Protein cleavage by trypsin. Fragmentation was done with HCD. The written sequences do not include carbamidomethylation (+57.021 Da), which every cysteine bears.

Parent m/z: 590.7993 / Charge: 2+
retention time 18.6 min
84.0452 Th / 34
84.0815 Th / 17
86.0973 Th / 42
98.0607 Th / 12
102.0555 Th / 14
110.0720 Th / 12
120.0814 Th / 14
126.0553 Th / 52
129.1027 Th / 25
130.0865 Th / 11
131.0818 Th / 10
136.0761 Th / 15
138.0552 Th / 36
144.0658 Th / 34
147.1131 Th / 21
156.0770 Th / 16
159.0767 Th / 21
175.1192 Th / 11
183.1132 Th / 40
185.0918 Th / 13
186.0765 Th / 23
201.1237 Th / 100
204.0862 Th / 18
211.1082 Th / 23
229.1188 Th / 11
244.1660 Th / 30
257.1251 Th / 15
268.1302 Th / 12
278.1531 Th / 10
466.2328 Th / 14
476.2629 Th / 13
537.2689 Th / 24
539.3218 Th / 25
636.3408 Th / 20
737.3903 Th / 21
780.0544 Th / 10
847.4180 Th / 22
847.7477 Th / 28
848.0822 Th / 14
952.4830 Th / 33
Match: EVGGTTVASTMK
Conf.: confident
Alternatives: none close
PTMs: none
Formula: C48H85N13O19S
Mass error: +3.0 ppm
Explained intensity: 43%
Bond coverage: 7 of 11
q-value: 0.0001
Neutral mass: 1179.584 Da
Annotated peaks:
84.0452 Th / 34 (immonium E-H2O)
84.0815 Th / 17 (immonium K-NH3)
86.0973 Th / 42 (unknown)
98.0607 Th / 12 (unknown)
102.0555 Th / 14 (a1)
110.0720 Th / 12 (unknown)
120.0814 Th / 14 (unknown)
126.0553 Th / 52 (unknown)
129.1027 Th / 25 (y1-H2O)
130.0865 Th / 11 (y1-NH3)
131.0818 Th / 10 (unknown)
136.0761 Th / 15 (unknown)
138.0552 Th / 36 (unknown)
144.0658 Th / 34 (unknown)
147.1131 Th / 21 (y1)
156.0770 Th / 16 (unknown)
159.0767 Th / 21 (unknown)
175.1192 Th / 11 (unknown)
183.1132 Th / 40 (unknown)
185.0918 Th / 13 (unknown)
186.0765 Th / 23 (unknown)
201.1237 Th / 100 (a2)
204.0862 Th / 18 (unknown)
211.1082 Th / 23 (b2-H2O)
229.1188 Th / 11 (b2)
244.1660 Th / 30 (unknown)
257.1251 Th / 15 (unknown)
268.1302 Th / 12 (b3-H2O)
278.1531 Th / 10 (y2)
466.2328 Th / 14 (y4)
476.2629 Th / 13 (unknown)
537.2689 Th / 24 (y5)
539.3218 Th / 25 (unknown)
636.3408 Th / 20 (y6)
737.3903 Th / 21 (y7)
780.0544 Th / 10 (unknown)
847.4180 Th / 22 (unknown)
847.7477 Th / 28 (unknown)
848.0822 Th / 14 (unknown)
952.4830 Th / 33 (y10)